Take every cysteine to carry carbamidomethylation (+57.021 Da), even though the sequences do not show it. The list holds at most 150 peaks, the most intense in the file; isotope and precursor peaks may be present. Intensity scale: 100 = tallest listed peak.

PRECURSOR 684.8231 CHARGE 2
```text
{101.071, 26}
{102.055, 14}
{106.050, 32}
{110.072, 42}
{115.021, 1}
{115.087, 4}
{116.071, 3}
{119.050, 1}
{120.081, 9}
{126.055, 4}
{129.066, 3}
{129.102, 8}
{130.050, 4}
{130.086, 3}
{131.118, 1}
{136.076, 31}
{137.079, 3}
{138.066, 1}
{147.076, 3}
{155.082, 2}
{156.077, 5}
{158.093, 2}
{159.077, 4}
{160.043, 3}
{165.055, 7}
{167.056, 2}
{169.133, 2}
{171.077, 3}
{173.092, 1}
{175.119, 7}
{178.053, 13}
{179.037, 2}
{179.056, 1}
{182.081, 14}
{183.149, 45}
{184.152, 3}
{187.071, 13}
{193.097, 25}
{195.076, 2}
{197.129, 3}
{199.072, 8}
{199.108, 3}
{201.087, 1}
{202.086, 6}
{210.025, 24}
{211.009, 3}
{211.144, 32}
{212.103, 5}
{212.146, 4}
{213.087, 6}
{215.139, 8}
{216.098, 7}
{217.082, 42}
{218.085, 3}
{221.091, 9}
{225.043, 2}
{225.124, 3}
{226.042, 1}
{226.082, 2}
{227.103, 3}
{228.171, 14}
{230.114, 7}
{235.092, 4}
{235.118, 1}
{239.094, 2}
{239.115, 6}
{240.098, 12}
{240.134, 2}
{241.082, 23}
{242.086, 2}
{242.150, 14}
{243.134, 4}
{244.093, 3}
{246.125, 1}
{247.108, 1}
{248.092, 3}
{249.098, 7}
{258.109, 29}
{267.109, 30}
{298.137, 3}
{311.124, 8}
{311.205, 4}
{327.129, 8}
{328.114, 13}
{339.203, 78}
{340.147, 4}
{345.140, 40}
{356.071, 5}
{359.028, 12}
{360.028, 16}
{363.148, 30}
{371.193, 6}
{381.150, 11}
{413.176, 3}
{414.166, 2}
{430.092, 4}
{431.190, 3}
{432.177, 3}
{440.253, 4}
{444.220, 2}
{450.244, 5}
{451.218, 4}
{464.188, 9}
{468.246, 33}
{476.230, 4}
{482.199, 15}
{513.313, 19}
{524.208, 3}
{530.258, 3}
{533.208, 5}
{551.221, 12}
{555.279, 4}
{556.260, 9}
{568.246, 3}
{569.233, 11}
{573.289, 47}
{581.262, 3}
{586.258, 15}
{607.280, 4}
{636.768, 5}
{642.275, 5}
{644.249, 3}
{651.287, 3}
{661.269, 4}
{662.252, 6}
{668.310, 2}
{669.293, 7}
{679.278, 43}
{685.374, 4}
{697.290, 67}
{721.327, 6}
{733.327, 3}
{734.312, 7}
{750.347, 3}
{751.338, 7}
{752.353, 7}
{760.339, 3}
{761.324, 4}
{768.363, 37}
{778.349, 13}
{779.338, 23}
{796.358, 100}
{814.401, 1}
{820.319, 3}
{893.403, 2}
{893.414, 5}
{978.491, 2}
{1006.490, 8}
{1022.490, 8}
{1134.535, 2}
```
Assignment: HENTSQVPLQES
P(correct): 99%
Competing matches: none found
Modified residues: none | Mass error: -0.1 ppm | Protein match: Filaggrin (FLG, P20930) | Location: 276-287 | Organism: Homo sapiens | Termini: one end was not made by the enzyme
Fragment assignments: 101.071 imm(Q), 102.055 imm(E), 106.050 y1, 110.072 imm(H), 169.133 int(VP-CO), 183.149 int(PL-CO), 184.152 int(PL-CO) isotope, 197.129 int(VP), 211.144 int(PL), 212.146 int(PL) isotope, 216.098 int(NT), 217.082 y2-H2O, 218.085 y2-H2O isotope, 226.082 int(EN-H2O), 230.114 int(QE-CO), 235.092 y2, 239.115 a2, 240.098 int(QE-H2O), 242.150 int(LQ), 244.093 int(EN), 249.098 b2-H2O, 258.109 int(QE), 267.109 b2, 339.203 int(PLQ), 340.147 b6-H2O 2+, 345.140 y3-H2O, 363.148 y3, 371.193 int(LQE), 381.150 b3, 431.190 int(NTSQ), 464.188 b4-H2O, 468.246 int(PLQE), 476.230 y4, 482.199 b4, 551.221 b5-H2O, 555.279 y5-H2O, 556.260 y5-NH3, 569.233 b5, 573.289 y5, 669.293 a6, 679.278 b6-H2O, 697.290 b6, 768.363 a7, 778.349 b7-H2O, 779.338 b7-NH3, 796.358 b7, 893.414 b8, 1006.490 b9, 1134.535 b10

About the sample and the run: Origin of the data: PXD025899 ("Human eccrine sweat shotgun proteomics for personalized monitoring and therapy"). Organism(s): Homo sapiens. Eccrine sweat from healthy adult volunteers, collected by a standardized pilocarpine iontophoresis method, was profiled by shotgun proteomics to build a deep reference sweat proteome. Individual samples were run in three series, each with a pooled sample analysed in narrow m/z ranges to build a library for match-between-runs. Inter-individual variability was related to sweat secretion parameters. Sample details: material: eccrine sweat; clinical group: healthy. Protease used: trypsin. Instrument of acquisition: Q Exactive Plus. Fragment peaks have been charge-reduced to 1+ wherever their charge could be determined.